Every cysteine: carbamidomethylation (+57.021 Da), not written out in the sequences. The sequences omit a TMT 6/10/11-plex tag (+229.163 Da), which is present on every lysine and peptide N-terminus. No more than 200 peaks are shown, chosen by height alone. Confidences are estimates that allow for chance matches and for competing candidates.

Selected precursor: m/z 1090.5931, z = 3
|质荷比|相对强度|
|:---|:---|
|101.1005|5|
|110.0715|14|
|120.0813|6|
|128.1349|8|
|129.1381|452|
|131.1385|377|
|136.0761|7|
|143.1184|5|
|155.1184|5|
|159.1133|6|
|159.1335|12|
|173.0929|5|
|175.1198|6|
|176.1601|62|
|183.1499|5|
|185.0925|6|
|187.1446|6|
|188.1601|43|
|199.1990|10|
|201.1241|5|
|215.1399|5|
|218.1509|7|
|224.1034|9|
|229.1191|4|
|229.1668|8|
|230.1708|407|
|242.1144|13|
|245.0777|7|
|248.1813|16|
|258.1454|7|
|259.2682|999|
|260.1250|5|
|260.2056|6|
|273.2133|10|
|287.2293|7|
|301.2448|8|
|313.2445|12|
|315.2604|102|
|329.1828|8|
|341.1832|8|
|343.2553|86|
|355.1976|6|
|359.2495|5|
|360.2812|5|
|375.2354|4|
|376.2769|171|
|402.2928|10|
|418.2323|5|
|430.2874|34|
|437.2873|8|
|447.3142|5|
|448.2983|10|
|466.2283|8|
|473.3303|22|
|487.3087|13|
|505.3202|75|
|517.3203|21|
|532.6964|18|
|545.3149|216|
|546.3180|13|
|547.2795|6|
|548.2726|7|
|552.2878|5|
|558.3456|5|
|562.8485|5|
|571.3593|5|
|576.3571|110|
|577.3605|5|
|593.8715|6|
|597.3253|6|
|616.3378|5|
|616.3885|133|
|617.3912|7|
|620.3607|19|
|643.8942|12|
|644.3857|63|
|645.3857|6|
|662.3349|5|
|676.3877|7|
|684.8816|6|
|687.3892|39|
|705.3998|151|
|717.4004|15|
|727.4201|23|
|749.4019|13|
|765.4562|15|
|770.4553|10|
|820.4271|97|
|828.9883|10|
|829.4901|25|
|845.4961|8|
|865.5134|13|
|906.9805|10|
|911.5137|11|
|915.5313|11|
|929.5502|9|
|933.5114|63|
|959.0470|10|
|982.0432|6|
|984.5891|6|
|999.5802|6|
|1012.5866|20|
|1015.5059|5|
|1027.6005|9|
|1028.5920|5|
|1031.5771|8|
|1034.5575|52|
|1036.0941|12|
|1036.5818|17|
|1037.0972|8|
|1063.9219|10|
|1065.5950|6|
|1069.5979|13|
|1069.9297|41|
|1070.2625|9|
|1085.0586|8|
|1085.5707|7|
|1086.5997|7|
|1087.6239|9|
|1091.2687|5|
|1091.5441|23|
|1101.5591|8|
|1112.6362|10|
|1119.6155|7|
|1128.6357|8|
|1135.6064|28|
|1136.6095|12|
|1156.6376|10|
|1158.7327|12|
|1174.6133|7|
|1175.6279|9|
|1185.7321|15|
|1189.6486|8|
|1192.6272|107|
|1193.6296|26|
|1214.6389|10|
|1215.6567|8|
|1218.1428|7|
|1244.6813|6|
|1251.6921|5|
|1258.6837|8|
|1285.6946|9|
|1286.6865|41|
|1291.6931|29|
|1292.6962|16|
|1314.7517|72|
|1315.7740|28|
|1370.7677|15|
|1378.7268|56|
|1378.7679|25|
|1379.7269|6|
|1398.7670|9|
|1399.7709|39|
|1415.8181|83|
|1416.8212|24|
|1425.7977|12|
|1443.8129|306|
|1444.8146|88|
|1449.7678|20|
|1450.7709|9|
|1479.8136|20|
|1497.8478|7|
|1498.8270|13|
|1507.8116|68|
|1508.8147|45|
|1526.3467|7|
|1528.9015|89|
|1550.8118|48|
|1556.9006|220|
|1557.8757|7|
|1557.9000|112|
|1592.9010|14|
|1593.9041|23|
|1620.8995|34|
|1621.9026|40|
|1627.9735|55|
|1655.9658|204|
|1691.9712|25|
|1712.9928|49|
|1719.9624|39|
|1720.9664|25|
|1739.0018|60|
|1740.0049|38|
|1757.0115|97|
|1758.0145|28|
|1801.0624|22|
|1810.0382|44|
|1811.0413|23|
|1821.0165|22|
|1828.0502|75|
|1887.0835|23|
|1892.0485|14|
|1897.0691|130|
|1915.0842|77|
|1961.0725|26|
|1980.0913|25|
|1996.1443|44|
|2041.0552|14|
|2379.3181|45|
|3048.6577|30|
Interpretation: ISDVM[+15.9949]TKEELVTASVGTTLDEAEK
Confidence in the match: confident, 99%
Calculated monoisotopic mass: 3268.7568 Da
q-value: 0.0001
Species: Bacillus subtilis
Peak identities: 376.2769: y1 +K, 505.3202: y2 +E, 576.3571: y3 +A, 705.3998: y4 +E, 820.4271: y5 +D, 933.5114: y6 +L, 1034.5575: y7 +T, 1135.6064: y8 +T, 1192.6272: y9 +G, 1291.6931: y10 +V, 1378.7268: y11 +S, 1449.7678: y12 +A, 1550.8118: y13 +T, 343.2553: b1 +I, 430.2874: b2 +S, 545.3149: b3 +D, 644.3857: b4 +V, 1378.7679: b8, 1507.8116: b9 +E, 1620.8995: b10 +L, 1719.9624: b11 +V, 1821.0165: b12 +T, 1892.0485: b13 +A, 359.2495: y1-NH3, 487.3087: y2-H2O, 558.3456: y3-H2O, 687.3892: y4-H2O, 1174.6133: y9-H2O, 727.4201: b5-CH4SO, 1185.7321: b7-CH4SO, 1443.8129: b9-CH4SO, 1556.9006: b10-CH4SO, 1655.9658: b11-CH4SO, 1757.0115: b12-CH4SO, 1828.0502: b13-CH4SO, 1915.0842: b14-CH4SO, 1961.0725: b14-H2O, 315.2604: a1, 402.2928: a2, 517.3203: a3, 616.3885: a4, 1479.8136: a9, 1592.9010: a10, 1691.9712: a11, 242.1144: int(TAS-H2O), 258.1454: int(ASV), 260.1250: int(TAS), 717.4004: int(TKEE), 230.1708: whole tag, 128.1349: reporter, 129.1381: reporter, 131.1385: reporter, 546.3180: b3 isotope, 577.3605: y3 isotope, 617.3912: a4 isotope, 645.3857: b4 isotope, 1136.6095: y8 isotope, 1193.6296: y9 isotope, 1292.6962: y10 isotope, 1379.7269: y11 isotope, 1444.8146: b9-CH4SO isotope, 1450.7709: y12 isotope, 1508.8147: b9 isotope, 1557.9000: b10-CH4SO isotope, 1593.9041: a10 isotope, 1621.9026: b10 isotope, 1720.9664: b11 isotope, 1758.0145: b12-CH4SO isotope

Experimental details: Organism of origin: Bacillus subtilis PY79. Sample conditions: strain: PY79; material: mature spores; extract: high pH reversed-phase peptide fraction; fraction: 3. The protease here was trypsin. Instrument = Orbitrap Fusion.